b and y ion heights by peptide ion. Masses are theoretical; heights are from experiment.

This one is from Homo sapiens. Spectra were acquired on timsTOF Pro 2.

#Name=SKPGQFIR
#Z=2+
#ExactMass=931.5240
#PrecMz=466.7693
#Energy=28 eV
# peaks
ion at 845.499, 19 (y7)
ion at 717.404, 100 (y6)
ion at 620.352, 29 (y5)
ion at 563.330, 14 (y4)
ion at 498.267, 23 (b5)
ion at 435.271, 22 (y3)
ion at 313.187, 21 (b3)
ion at 288.203, 11 (y2)
ion at 216.134, 33 (b2)
END

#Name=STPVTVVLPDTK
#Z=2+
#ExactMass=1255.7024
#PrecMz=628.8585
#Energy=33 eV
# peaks
ion at 1068.630, 51 (y10)
ion at 971.577, 58 (y9)
ion at 872.509, 52 (y8)
ion at 771.461, 100 (y7)
ion at 684.393, 56 (b7)
ion at 672.393, 56 (y6)
ion at 573.324, 91 (y5)
ion at 460.240, 63 (y4)
END

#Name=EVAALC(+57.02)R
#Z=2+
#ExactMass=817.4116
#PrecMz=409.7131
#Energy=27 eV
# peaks
ion at 689.376, 20 (y6)
ion at 590.308, 100 (y5)
ion at 519.271, 56 (y4)
ion at 448.234, 3 (y3)
ion at 335.150, 25 (y2)
ion at 300.155, 26 (b3)
END